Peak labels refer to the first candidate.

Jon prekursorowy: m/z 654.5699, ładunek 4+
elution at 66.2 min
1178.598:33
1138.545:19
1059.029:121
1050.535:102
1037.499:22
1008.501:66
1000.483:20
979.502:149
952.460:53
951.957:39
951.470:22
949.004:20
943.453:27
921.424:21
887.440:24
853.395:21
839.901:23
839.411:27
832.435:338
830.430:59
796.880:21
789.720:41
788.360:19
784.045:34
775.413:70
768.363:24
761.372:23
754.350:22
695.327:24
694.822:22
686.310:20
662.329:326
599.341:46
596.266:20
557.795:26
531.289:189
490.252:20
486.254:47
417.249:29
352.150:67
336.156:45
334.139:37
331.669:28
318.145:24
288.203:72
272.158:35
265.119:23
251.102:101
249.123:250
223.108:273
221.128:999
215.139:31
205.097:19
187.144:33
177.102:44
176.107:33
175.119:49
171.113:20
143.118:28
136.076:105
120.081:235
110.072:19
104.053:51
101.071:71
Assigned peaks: immonium M 104.053; immonium H 110.072; immonium F 120.081; immonium Y 136.076; int. GI-CO 143.118; int. GI 171.113; int. FG-CO 177.102; int. TL-CO 187.144; int. FG 205.097; int. TL 215.139; a2 221.128; int. SY-CO 223.108; b2 249.123; int. SY 251.102; y2 288.203; b3-H2O 318.145; int. SYT-H2O 334.139; b3 336.156; int. SYT 352.150; b6-H2O 695.327; y6 775.413; y20^3 789.720; y15^2 887.440; y16-NH3^2 943.453; y16^2 951.957; y16^2 iso1 952.460; y17^2 1008.501; y18-NH3^2 1050.535; y18^2 1059.029
Proposed peptide: TFSYTLEDHTKQ[Deamidated]AFGIMNELRL (confidence 85%); TFSYTLEDHTKQAFGIMN[Deamidated]ELRL (confidence 5%)
The site of the modification is ambiguous.
Formula: C117H179N29O37S
Theoretical neutral mass: 2614.2737 Da
Source protein: Kelch-like ECH-associated protein 1 (KEAP1, Q14145)
Protein positions: 51-72
Taxon: Homo sapiens

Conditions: Sample source (organism): Homo sapiens. Fragmented by HCD.